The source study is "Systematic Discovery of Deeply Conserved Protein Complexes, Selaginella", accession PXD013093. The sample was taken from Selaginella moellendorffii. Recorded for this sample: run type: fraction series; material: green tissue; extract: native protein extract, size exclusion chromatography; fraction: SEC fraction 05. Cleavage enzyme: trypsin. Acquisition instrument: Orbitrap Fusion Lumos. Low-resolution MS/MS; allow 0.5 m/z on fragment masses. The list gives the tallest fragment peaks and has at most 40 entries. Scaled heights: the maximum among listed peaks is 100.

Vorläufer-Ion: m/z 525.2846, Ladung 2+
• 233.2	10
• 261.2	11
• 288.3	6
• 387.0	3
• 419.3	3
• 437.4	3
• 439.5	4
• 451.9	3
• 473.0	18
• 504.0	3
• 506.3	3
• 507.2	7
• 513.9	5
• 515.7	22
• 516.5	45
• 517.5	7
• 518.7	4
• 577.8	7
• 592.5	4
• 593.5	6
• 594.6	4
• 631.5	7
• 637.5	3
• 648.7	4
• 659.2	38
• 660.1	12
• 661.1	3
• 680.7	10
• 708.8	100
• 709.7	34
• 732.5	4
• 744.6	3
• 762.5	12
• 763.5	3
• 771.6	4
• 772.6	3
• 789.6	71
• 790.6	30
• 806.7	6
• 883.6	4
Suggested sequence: FLGTDLDIR
Conf.: 0.99
Next best: none in contention
Intensity explained: 31%
Backbone bonds with an ion: 5 of 8
Observed mass: 1048.555 Da
Residues the ladder does not order: D5-D7, I8-R9
Interpreted peaks: 288.3 -> y_2, 631.5 -> y_5, 732.5 -> y_6, 789.6 -> y_7, 451.9 -> y_8^2, 261.2 -> b_2, 419.3 -> b_4, 762.5 -> b_7, 771.6 -> y_7-H2O, 233.2 -> a_2, 763.5 -> b_7 13C, 790.6 -> y_7 13C